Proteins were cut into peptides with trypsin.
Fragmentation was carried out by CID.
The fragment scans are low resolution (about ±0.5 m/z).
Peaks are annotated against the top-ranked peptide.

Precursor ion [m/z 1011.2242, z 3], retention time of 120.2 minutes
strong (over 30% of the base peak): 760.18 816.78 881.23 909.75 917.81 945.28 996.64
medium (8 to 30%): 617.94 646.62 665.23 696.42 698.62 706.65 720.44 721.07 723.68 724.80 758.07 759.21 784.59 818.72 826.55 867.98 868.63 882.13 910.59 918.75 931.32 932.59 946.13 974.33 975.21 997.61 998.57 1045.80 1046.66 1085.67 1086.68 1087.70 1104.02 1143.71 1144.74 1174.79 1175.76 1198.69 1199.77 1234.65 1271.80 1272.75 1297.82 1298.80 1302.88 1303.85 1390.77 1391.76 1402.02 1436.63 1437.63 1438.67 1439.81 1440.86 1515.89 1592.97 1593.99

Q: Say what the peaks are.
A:
mz,ion
826.55,y5
1085.67,y8
1198.69,y9
1297.82,y10
1592.97,y13
932.59,b6
1045.80,b7
1174.79,b8
1302.88,b9
1439.81,b10
720.44,b10++
818.72,b12++
867.98,b13++
917.81,b14++
974.33,b15++
1104.02,b18++
760.18,b11-H2O++
1046.66,b7 iso1
1086.68,y8 iso1
1298.80,y10 iso1
1303.85,b9 iso1
1440.86,b10 iso1
1593.99,y13 iso1

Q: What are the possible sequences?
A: [+304.2071]-DTILNAIEQHPVVVISGDTGC[+57.0215]GK[+304.2071]
Reliability: confident, 99%

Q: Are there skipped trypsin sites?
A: There are none.